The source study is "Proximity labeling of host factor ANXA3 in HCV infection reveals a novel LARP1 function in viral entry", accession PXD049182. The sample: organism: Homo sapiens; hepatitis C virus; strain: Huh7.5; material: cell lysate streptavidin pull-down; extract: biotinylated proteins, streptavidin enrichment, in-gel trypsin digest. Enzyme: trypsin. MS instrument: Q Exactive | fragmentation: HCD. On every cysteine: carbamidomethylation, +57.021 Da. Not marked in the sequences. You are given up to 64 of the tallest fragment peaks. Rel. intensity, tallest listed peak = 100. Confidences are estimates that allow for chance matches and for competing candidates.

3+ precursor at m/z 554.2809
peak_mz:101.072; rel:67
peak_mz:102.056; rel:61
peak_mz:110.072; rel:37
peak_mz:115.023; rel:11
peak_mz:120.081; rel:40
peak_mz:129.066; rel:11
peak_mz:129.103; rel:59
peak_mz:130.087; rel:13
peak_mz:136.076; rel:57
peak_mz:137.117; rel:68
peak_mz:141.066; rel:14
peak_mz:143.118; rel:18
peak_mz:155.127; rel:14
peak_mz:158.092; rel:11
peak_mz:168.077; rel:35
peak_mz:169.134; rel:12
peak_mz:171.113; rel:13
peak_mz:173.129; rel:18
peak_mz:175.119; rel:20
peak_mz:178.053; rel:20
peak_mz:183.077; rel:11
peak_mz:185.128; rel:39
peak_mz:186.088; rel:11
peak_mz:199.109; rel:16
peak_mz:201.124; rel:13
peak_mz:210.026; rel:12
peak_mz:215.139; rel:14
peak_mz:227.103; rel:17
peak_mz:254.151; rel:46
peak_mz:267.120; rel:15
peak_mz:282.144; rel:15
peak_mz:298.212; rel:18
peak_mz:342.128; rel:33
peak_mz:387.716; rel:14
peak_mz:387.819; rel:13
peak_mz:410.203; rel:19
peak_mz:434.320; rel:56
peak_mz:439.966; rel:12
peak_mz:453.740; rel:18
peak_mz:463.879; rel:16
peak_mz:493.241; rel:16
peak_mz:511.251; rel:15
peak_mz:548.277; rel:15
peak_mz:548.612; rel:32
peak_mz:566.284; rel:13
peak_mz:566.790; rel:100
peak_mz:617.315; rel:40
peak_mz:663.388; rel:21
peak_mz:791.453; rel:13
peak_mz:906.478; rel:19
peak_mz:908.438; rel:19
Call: QGIETPEDQNDLR(+10.01)K(+8.01) 0.99
Mods: a heavy SILAC label on R13 and a heavy SILAC label on K14
Chemical formula: C55[13C]12H111N15[15N]6O27
Error: +1.5 ppm
Bond coverage: 8 of 13
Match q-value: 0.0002
Protein: Splicing factor 1 (SF1, Q15637)
Residues: 228-241
Precursor neutral mass: 1659.821 Da
Fragment matches:
  566.790 y9²⁺
  137.117 y1-H2O
  101.072 a1
  102.056 imm E
  434.320 y3
  617.315 y10²⁺
  168.077 b2-H2O
  342.128 int(PED)
  548.612 precursor-NH3³⁺
  663.388 y5
  906.478 y7
  410.203 b4-H2O
  453.740 y7²⁺
  511.251 b5-H2O
  548.277 precursor-H2O³⁺
  282.144 b3-NH3
  387.716 y6-NH3²⁺
  155.127 y1
  791.453 y6
  158.092 a2
  186.088 b2